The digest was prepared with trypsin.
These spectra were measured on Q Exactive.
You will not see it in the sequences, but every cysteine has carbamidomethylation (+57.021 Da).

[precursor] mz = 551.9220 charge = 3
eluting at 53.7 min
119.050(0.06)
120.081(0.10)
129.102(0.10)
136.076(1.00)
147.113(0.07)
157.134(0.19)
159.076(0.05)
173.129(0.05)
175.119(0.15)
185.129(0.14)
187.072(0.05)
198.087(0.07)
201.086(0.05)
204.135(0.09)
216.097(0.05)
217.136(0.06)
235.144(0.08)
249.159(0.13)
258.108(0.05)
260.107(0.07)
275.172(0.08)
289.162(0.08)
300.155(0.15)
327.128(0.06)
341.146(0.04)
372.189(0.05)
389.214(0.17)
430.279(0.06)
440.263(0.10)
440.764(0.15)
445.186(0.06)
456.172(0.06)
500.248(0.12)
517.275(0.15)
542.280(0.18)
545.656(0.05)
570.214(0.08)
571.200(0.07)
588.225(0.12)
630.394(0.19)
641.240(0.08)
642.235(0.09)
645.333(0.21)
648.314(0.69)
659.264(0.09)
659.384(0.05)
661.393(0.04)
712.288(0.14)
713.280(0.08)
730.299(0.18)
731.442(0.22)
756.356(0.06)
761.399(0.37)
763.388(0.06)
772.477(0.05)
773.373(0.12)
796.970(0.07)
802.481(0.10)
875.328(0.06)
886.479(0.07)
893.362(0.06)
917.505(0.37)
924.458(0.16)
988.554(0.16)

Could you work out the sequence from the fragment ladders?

The precursor appears at m/z 551.9220 with charge 3+; its neutral mass is 1652.744 Da.

The y ions, taken from the C-terminus, build up from water plus a proton (19.018):
y1 147.113: +128.095 = K
y2 204.135: +57.022 = G
y3 275.172: +71.037 = A
y4 389.214: +114.042 = N
y5 517.275: +128.061 = Q
y6 648.314: +131.039 = M
y7 761.399: +113.085 = L/I
y8 924.458: +163.059 = Y
What is left from the last y ion to MH+: 729.29 = a gap, left open

b series from the N-terminal end, starting value H+ (1.007):
b(n) 588.225: +587.218 = a gap, left open
b(n) 659.264: +71.039 = A
b(n) 730.299: +71.035 = A
b(n) 893.362: +163.063 = Y

Combined: [gap 587.218]AAYLMQNAGK. These steps give only the mass of each gap. L stands for leucine or isoleucine, which have the same mass.

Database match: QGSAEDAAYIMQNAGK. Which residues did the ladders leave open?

587.218: QGSAED, 587.219 by calculation
Total: 1652.746 Da calculated, 1652.744 Da from the precursor.

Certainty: firm
Annotated peaks:
129.102,y1-H2O
136.076,imm(Y)
147.113,y1
159.076,internal-SA
187.072,internal-DA
198.087,internal-GSA-H2O
201.086,internal-AE
204.135,y2
216.097,internal-GSA
258.108,internal-DAA
260.107,internal-MQ
275.172,y3
327.128,b4-NH3
372.189,y4-NH3
389.214,y4
445.186,internal-MQNA
456.172,b5-NH3
500.248,y5-NH3
517.275,y5
570.214,b6-H2O
571.200,b6-NH3
588.225,b6
642.235,b7-NH3
648.314,y6
659.264,b7
712.288,b8-H2O
713.280,b8-NH3
730.299,b8
761.399,y7
893.362,b9
924.458,y8